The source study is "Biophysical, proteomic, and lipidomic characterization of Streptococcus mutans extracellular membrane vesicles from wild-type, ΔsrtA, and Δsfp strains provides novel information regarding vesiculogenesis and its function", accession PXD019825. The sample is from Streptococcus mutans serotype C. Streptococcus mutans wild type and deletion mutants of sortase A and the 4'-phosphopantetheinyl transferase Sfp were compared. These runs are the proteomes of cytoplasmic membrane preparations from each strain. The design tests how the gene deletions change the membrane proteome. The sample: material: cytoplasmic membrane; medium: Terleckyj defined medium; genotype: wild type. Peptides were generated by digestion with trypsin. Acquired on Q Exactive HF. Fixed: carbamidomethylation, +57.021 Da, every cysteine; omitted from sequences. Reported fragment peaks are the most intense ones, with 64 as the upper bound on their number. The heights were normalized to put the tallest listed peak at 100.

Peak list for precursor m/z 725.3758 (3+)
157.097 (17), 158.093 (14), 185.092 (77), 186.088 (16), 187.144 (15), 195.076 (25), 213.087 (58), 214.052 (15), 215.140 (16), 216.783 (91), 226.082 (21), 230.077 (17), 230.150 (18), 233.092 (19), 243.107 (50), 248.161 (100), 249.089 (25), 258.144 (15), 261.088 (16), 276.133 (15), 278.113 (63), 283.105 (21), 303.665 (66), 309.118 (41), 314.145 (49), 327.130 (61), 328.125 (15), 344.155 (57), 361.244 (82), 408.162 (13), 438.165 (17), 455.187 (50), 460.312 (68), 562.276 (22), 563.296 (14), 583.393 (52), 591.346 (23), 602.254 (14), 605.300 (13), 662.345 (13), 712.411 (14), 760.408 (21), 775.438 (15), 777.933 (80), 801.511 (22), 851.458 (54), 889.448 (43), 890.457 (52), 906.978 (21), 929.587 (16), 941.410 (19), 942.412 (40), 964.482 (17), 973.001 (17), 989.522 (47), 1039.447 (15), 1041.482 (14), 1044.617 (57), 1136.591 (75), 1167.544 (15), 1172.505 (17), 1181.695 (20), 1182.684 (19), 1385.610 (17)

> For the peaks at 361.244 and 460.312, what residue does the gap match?
The separation is 99.068, consistent with valine (V) at residue mass 99.068.

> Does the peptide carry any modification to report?
No, nothing to report.

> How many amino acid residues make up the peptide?
Number of residues: 18.

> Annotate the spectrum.
y2 +TK at 248.161, y3 +L at 361.244, y4 +V at 460.312, y7 +ELV at 801.511, y8 +K at 929.587, y9 +D at 1044.617, y10 +H at 1181.695, y10++ at 591.346, y12++ +EI at 712.411, y13++ +M at 777.933, y14++ +F at 851.458, y2-H2O at 230.150, y15-NH3++ at 906.978, b2-H2O at 213.087, b3-H2O at 327.130, b4-H2O at 455.187, b5-H2O at 602.254, internal TNQ at 344.155

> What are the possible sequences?
ETNQFMEIHDKELVVLTK
Probability correct: 99%

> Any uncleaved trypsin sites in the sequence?
Cleavage did not occur after K11; the total is 1.

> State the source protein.
Glutamine--fructose-6-phosphate aminotransferase [isomerizing] (glmS, Q8DTY0), residues 200 to 217.